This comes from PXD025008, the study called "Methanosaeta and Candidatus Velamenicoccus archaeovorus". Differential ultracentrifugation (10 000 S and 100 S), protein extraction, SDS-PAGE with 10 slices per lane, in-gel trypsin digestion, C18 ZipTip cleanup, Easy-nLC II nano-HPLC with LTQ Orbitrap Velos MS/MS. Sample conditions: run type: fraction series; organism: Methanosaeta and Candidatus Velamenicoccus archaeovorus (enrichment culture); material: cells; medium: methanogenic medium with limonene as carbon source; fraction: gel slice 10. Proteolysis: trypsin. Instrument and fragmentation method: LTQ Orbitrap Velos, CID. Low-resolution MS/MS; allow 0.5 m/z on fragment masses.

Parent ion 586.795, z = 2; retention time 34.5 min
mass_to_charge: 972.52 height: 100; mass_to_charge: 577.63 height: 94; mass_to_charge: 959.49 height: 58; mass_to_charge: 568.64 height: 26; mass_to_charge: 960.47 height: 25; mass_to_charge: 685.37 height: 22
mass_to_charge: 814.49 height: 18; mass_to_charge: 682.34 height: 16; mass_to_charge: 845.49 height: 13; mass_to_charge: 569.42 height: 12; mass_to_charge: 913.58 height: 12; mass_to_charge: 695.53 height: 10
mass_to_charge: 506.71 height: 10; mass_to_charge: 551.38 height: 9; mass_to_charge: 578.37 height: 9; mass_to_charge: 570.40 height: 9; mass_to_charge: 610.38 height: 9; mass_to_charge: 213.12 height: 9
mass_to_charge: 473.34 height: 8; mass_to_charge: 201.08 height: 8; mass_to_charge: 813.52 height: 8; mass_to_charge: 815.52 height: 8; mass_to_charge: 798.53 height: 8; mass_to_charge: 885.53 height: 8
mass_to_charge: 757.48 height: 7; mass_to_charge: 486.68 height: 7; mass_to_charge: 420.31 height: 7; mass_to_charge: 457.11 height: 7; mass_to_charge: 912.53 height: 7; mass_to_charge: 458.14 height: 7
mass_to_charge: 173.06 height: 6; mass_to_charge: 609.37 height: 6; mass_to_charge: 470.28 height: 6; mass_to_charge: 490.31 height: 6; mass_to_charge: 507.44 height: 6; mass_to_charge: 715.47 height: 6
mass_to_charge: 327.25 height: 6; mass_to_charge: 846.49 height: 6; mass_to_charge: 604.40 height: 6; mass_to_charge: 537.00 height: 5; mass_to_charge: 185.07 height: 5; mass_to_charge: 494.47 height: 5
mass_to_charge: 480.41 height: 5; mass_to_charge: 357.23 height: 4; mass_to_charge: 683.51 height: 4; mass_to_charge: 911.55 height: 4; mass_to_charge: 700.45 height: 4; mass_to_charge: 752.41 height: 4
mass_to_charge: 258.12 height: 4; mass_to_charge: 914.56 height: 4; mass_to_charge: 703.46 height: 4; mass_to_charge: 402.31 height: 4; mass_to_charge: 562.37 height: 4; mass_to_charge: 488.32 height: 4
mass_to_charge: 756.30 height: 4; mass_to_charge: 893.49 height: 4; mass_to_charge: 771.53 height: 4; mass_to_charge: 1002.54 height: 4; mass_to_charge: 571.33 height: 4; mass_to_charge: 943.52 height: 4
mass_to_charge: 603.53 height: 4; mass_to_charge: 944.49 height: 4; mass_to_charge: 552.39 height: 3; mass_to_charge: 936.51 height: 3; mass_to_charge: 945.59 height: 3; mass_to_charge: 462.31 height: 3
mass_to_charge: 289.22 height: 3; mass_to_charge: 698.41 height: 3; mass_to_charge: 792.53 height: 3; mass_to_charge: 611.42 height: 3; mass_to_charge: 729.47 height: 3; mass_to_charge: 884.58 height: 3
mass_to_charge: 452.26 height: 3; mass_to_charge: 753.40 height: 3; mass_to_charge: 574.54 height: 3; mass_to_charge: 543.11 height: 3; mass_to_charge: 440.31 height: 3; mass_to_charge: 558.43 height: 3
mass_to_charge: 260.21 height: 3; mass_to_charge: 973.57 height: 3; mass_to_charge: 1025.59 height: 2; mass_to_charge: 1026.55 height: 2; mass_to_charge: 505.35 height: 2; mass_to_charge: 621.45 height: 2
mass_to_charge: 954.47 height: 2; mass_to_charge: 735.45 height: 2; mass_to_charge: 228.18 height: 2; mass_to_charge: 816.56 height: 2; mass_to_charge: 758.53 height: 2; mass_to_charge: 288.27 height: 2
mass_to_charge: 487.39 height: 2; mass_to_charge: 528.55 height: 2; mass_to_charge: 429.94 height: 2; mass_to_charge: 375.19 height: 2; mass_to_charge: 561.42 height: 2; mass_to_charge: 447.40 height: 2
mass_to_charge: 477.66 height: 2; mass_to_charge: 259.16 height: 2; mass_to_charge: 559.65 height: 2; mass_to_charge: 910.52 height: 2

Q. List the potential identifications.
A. TVSSIDPYYK [very high]

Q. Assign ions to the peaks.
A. 201.08 b2; 260.21 a3; 288.27 b3; 357.23 b4-H2O; 375.19 b4; 473.34 y3; 488.32 b5; 570.40 y4; 571.33 y4 13C; 577.63 prec-H2O(2+); 682.34 b7-H2O; 683.51 b7-H2O 13C; 685.37 y5; 700.45 b7; 798.53 y6; 845.49 b8-H2O; 846.49 b8-H2O 13C; 885.53 y7; 972.52 y8; 973.57 y8 13C

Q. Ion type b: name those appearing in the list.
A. b2, b3, b4, b5 and b7.

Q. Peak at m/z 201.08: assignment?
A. m/z 201.08 is assigned as b2, that is, the first 2 residues (TV), charge 1+.

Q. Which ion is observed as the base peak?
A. What appears at m/z 972.52 is y8, namely the last 8 residues (SSIDPYYK), charge 1+.